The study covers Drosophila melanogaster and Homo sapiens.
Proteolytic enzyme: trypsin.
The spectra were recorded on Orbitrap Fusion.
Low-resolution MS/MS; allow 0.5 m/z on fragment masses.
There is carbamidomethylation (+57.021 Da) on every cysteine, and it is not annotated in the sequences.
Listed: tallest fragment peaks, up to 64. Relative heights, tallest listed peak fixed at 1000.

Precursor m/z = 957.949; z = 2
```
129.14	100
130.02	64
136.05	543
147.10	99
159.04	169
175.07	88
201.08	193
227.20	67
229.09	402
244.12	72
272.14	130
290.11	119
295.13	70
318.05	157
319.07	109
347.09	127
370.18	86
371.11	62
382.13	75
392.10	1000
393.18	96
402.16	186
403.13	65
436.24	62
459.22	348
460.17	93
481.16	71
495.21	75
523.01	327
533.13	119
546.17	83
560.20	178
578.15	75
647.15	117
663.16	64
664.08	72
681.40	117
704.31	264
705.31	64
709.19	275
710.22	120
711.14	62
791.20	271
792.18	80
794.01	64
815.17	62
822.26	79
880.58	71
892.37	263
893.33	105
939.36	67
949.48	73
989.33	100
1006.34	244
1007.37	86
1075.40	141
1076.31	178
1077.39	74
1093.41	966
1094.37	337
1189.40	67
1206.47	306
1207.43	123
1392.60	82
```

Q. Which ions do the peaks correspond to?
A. 392.10 = b3 | 1093.41 = y12 | 136.05 = imm(Y) | 229.09 = b2 | 459.22 = y5 | 1094.37 = y12 iso1 | 523.01 = b4 | 1206.47 = y13 | 709.19 = b5 | 791.20 = y9 | 704.31 = y8 | 892.37 = y10 | 1006.34 = y11 or b8-NH3 | 201.08 = a2 or y2-NH3 | 402.16 = y4 | 560.20 = y6 | 1076.31 = y12-NH3 | 159.04 = imm(W) | 1075.40 = y12-H2O | 1207.43 = y13 iso1 | 710.22 = b5 iso1 | 647.15 = y7 | 893.33 = y10 iso1 | 989.33 = y11-NH3 | 147.10 = y1 | 393.18 = b3 iso1 | 460.17 = y5 iso1 | 1392.60 = y14 | 792.18 = y9 iso1 | 822.26 = b6 | 495.21 = a4 | 1077.39 = y12-NH3 iso1 | 1189.40 = y13-NH3 | 403.13 = y4 iso1 | 705.31 = y8 iso1

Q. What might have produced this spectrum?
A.
1. DLYMWISNTSGSTGPSAK	confident

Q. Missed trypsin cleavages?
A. None.

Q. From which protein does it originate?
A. Ribosome biogenesis protein BRX1 homolog (CG11583, Q9VZE6, Drosophila melanogaster), residues 115 to 132.